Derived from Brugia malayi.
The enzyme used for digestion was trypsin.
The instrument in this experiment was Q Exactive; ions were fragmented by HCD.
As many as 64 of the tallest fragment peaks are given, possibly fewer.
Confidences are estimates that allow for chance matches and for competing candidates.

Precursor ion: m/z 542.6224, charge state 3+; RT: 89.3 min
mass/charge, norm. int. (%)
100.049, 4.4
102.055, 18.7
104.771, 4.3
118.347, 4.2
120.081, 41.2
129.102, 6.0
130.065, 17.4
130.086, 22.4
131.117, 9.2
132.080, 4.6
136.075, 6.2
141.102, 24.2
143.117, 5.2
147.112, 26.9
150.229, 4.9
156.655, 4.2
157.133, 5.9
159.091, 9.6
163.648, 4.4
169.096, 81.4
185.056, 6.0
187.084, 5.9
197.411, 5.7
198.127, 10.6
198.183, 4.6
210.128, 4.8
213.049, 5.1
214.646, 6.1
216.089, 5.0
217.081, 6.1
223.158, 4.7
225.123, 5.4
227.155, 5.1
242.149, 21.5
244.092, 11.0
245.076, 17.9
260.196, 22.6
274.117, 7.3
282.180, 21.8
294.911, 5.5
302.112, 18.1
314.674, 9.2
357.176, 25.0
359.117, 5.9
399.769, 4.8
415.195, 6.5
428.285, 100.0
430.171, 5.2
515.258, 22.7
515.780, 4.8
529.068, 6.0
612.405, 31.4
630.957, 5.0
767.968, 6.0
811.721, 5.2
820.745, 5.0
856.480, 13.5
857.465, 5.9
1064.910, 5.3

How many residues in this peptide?
14 residues in total.

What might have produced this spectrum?
  IQDWINDEAIPAIK (almost certain)

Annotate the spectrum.
428.285 (y4); 612.405 (y6); 147.112 (y1); 357.176 (b3); 260.196 (y2); 130.086 (y1-NH3); 282.180 (internal AIP); 242.149 (b2); 102.055 (Imm-E); 856.480 (y8); 159.091 (Imm-W); 415.195 (internal DWI); 214.646 (y4²⁺); 129.102 (y1-H2O); 359.117 (internal NDE); 225.123 (b2-NH3); 430.171 (internal QDW)